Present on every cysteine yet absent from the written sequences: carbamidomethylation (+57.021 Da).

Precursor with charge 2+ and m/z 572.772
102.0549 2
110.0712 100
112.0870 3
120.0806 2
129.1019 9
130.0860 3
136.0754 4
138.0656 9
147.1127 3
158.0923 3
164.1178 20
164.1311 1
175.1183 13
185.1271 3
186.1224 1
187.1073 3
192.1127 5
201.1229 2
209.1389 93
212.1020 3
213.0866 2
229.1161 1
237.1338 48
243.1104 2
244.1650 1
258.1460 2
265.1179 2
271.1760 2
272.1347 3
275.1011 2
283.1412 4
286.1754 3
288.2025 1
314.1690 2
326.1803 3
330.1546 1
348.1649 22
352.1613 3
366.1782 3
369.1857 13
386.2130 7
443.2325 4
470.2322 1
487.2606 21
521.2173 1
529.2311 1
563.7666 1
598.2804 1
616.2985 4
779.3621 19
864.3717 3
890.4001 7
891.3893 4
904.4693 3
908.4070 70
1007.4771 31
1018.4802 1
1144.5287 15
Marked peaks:
y1 175.1183
y3 386.2130
y4 487.2606
y5 616.2985
y6 779.3621
y7 908.4070
y8 1007.4771
b2 237.1338
b3 366.1782
y1-NH3 158.0923
y2-NH3 272.1347
y3-NH3 369.1857
y4-NH3 470.2322
y7-H2O 890.4001
y7-NH3 891.3893
b3-H2O 348.1649
a2 209.1389
p-H2O++ 563.7666
p 1144.5287
int. VE-CO 201.1229
int. PN 212.1020
int. VE 229.1161
imm(E) 102.0549
imm(H) 110.0712
imm(R-NH3) 112.0870
imm(Y) 136.0754
Match: HVEYETPNR 99%
Modifications: none | Chemical formula: C49H73N15O17 | Calculated mass: 1143.5309 Da | Matched intensity: 83% | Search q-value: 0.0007 | Order not shown by the fragments: P7-N8

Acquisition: Protein digestion was performed with trypsin. Recorded on Q Exactive. The software merged each recognised isotope cluster into one peak at charge 1.